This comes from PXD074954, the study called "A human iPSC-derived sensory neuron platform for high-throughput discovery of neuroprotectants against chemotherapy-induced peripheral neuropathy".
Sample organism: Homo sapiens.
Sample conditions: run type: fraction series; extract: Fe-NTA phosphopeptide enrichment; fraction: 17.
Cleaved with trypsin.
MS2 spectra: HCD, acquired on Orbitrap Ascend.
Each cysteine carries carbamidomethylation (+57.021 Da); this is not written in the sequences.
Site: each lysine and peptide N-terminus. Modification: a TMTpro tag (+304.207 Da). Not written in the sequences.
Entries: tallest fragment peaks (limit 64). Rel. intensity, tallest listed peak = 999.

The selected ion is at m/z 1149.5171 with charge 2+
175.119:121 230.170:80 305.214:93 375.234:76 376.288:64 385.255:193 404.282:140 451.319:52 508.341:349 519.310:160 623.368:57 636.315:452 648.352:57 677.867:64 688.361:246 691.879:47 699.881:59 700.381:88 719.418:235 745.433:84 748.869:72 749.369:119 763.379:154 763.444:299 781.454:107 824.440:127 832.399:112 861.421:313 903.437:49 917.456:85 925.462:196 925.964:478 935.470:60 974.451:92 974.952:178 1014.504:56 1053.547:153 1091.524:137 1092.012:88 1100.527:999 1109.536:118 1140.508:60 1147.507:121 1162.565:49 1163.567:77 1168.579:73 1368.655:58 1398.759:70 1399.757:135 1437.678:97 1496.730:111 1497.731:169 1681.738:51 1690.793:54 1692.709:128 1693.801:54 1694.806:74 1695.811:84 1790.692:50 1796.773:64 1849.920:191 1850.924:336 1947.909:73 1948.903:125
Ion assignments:
mz,ion
451.319,y1
508.341,y2
623.368,y3
824.440,y5
1053.547,y7
1168.579,y8
1368.655,y10
404.282,b1
519.310,b2
648.352,b3
763.379,b4
1790.692,b13
935.470,y6-17
1437.678,y11-98
1681.738,y13-98
1796.773,y14-98
832.399,b5-98
903.437,b6-98
1147.507,b8-98
1692.709,b13-98
376.288,a1
1100.527,parent-98(2+)
1140.508,parent-18(2+)
305.214,tag ion
Putative peptide: VDEDS[+79.9663]AEDTQSNDGK - confident
Modified residues: phosphorylation on S5; Elemental formula: C77[13C]14H147N20[15N]4O42P; Calculated mass: 2297.0193 Da; Precursor error: +0.1 ppm; Bonds covered: 11 of 14; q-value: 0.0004; Source protein: STE20-like serine/threonine-protein kinase (SLK, Q9H2G2); Location: 561-575; Species: Homo sapiens; Precursor neutral mass: 2297.020 Da; Residues whose order the peaks leave open: A6-E7, T9-Q10, S11-N12